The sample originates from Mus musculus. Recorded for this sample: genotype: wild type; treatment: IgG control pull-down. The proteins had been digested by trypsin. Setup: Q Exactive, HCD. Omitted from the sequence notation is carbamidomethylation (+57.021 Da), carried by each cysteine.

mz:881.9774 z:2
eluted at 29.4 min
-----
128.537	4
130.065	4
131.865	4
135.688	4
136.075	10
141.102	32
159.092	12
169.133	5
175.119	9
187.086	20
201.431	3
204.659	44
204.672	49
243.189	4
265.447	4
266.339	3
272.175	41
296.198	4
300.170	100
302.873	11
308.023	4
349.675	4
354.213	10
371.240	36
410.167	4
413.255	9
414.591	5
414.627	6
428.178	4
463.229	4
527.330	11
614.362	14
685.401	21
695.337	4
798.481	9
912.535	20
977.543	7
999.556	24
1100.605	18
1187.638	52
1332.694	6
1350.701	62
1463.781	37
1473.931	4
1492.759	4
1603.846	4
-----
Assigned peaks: {"y1 +R": 175.119, "y3 +PV": 371.240, "y5 +GV": 527.330, "y6 +S": 614.362, "y7 +A": 685.401, "y8 +L": 798.481, "y10 +SN": 999.556, "y11 +T": 1100.605, "y12 +S": 1187.638, "y13 +Y": 1350.701, "y14 +I": 1463.781, "b2 +LW": 300.170, "b3 +I": 413.255, "y3-NH3": 354.213, "y13-H2O": 1332.694, "a2": 272.175, "VPV internal": 296.198, "immonium Y": 136.075, "immonium W": 159.092}
Leading candidate: LWIYSTSNLASGVPVR [almost certain]
Elemental formula: C81H127N21O23
Matched intensity: 65%
Species: Mus musculus
Observed mass: 1761.940 Da
Order not fixed by the main ion series: L1-W2, S7-N8, G12-V13, P14-V15